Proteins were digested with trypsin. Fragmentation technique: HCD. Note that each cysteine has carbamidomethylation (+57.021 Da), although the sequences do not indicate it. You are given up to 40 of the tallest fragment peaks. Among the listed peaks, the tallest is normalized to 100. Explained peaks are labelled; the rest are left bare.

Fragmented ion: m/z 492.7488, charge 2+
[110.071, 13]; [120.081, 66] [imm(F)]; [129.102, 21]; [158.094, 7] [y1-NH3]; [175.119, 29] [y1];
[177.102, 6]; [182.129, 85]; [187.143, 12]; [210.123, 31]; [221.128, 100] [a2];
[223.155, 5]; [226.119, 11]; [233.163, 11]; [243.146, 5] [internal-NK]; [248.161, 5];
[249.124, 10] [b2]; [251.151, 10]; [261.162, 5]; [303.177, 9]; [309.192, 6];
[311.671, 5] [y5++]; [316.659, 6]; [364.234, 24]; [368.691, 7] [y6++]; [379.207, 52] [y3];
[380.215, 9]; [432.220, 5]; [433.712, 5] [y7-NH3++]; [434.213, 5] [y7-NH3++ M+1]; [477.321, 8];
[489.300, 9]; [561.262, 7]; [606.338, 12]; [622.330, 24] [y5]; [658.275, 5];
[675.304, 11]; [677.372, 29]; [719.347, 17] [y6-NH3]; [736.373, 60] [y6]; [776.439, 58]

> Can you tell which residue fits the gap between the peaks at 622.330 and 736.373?
The peaks are 114.043 apart, matching asparagine (N) with residue mass 114.043.

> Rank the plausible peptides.
TFNKDGFR [95%]